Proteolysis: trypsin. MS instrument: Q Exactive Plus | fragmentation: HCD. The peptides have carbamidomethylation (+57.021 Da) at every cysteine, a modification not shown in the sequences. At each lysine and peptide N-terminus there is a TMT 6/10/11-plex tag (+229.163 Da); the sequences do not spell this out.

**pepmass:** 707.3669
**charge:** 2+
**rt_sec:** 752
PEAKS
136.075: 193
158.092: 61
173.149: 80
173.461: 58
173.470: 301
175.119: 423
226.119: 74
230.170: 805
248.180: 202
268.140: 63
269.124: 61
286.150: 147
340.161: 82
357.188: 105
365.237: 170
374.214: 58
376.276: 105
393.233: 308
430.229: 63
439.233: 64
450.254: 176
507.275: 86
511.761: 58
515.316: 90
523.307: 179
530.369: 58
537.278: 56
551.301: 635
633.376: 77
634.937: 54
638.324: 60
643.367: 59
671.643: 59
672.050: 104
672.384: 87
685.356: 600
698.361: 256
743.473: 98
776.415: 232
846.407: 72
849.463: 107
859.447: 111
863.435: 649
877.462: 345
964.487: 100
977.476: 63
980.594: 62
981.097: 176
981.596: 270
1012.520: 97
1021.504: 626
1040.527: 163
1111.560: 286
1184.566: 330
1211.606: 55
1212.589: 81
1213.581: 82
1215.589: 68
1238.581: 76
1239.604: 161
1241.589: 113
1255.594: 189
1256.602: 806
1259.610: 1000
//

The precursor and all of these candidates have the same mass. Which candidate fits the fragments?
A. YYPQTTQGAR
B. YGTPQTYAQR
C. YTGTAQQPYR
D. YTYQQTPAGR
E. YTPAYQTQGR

YGTPQTYAQR, listed as B. Matched b and y ions per candidate: 5 for A, 14 for B, 6 for C, 5 for D and 4 for E.

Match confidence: 99%
Fragment ions: {"230.170": "cleaved tag", "863.435": "y7", "551.301": "b3", "1021.504": "y9", "175.119": "y1", "877.462": "b6", "393.233": "b1", "1111.560": "b8", "698.361": "prec-H2O 2+", "776.415": "b5", "136.075": "imm(Y)", "523.307": "a3", "450.254": "b2", "365.237": "a1", "1040.527": "b7", "286.150": "y2-NH3", "859.447": "b6-H2O", "849.463": "a6", "357.188": "y3-NH3", "964.487": "y8", "226.119": "int. PQ", "846.407": "y7-NH3", "158.092": "y1-NH3", "638.324": "y5", "374.214": "y3", "537.278": "y4"}